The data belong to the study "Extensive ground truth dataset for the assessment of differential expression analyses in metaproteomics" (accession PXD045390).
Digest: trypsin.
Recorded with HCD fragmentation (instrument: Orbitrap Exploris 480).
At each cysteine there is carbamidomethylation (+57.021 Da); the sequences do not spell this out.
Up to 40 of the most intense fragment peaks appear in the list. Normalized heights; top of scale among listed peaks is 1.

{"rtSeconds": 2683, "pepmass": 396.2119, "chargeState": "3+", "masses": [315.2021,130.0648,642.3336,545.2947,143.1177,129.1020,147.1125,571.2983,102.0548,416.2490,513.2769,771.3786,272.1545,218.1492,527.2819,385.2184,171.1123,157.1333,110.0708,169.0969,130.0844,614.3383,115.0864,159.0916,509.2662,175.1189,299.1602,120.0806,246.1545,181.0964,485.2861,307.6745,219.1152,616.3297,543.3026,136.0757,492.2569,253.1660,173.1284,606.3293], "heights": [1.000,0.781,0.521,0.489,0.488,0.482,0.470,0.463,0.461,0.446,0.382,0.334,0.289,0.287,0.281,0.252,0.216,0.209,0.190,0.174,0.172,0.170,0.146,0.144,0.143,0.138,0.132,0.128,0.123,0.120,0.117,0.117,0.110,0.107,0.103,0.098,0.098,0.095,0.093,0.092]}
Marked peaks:
102.0548: immonium E
129.1020: y1-H2O
130.0844: y1-NH3
147.1125: y1
159.0916: immonium W
169.0969: internal PA
218.1492: y2
253.1660: b2-NH3
315.2021: y3
385.2184: b3
416.2490: y4
527.2819: y5-H2O
543.3026: a4
545.2947: y5
571.2983: b4
614.3383: a5
616.3297: y6
642.3336: b5
771.3786: b6
Top candidate: IRDWAETPAK [near certain]
Mods: none
Chemical formula: C53H83N15O16
Precursor mass error: -0.3 ppm
Intensity explained: 61%
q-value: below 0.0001
Precursor neutral mass: 1185.614 Da
Residues the ladder does not order: I1-D3